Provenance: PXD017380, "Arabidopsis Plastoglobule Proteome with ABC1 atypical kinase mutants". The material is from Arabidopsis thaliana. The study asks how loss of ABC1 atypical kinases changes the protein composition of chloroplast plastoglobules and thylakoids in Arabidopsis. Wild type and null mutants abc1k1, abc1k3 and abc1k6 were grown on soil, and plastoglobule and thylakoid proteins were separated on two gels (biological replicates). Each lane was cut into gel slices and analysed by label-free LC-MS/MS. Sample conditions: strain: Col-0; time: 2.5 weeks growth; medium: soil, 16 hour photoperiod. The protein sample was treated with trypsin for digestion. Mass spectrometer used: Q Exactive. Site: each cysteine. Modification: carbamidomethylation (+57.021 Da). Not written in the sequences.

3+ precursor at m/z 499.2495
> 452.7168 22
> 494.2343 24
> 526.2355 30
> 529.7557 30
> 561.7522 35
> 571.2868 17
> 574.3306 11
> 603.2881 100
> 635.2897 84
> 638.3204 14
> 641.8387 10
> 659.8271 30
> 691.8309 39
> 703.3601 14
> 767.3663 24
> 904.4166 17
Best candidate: ILFAM[Oxidation]HELGM[Oxidation]SSK
Match confidence: very high, 99%
PTMs: oxidation on M5 and oxidation on M10 | Chemical formula: C65H106N16O20S2 | Calculated mass: 1494.7211 Da | Explained intensity: 86% | Backbone bonds with an ion: 7 of 12 | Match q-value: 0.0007 | Neutral mass: 1494.727 Da | Order not fixed by the main ion series: L8-K13
Interpreted peaks:
- 603.2881: y11-CH4SO²⁺
- 635.2897: y11²⁺
- 691.8309: y12²⁺
- 561.7522: y10²⁺
- 529.7557: y10-CH4SO²⁺
- 526.2355: y9²⁺
- 659.8271: y12-CH4SO²⁺
- 494.2343: y9-CH4SO²⁺
- 767.3663: y7
- 452.7168: y8²⁺
- 638.3204: y6